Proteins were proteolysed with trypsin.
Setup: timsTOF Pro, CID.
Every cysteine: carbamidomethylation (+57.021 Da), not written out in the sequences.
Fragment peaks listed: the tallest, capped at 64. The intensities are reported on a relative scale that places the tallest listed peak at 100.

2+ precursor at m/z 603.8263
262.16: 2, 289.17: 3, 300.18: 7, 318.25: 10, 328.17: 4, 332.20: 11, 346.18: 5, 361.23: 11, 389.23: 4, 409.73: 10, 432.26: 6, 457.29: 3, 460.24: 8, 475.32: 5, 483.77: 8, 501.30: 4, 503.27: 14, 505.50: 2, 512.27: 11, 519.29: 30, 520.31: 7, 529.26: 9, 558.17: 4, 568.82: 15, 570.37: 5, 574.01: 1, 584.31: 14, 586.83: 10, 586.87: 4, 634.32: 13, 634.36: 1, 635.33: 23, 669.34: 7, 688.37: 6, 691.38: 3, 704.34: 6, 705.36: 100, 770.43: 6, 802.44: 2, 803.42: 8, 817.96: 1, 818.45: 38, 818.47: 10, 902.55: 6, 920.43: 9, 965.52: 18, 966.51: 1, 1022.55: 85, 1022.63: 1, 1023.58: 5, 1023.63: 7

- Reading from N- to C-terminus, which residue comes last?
  Arginine, symbol R.

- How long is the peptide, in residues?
  A total of 11 residues.

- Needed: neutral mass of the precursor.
  Subtract 1.00728 from the m/z and multiply the result by 2: 1205.638 Da.

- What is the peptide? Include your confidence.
  ALGFIADEKSR
How sure: 99%

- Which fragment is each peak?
  y2: 262.16
y4: 519.29
y5: 634.32
y6: 705.36
y7: 818.45
y7²⁺: 409.73
y8: 965.52
y9: 1022.55
b4: 389.23
b7: 688.37
y9-NH3²⁺: 503.27
a4: 361.23
internal FIA: 332.20

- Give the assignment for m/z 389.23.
  m/z 389.23 represents b4, namely the first 4 residues (ALGF), charge 1+.

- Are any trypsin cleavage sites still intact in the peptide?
  The chain stayed uncut after K9, which makes 1.

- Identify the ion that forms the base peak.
  The ion y6 accounts for m/z 705.36: the last 6 residues (ADEKSR), charge 1+.